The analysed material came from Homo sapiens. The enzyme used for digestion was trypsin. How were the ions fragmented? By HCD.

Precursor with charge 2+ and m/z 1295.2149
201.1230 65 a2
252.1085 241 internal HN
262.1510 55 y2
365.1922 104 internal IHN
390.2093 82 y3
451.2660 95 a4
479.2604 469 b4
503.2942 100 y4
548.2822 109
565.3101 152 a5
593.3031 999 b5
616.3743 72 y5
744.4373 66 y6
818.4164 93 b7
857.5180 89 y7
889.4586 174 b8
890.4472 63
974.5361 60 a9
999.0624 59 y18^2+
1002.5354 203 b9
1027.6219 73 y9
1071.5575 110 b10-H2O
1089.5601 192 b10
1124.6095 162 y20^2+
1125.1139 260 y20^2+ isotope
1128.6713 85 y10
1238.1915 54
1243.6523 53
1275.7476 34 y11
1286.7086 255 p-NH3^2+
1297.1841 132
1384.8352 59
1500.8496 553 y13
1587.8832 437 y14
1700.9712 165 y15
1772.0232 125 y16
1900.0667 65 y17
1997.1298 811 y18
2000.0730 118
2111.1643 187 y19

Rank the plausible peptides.
DIIHNPQALSPQFTGILQLLQSR (99%)

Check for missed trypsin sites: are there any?
There are none.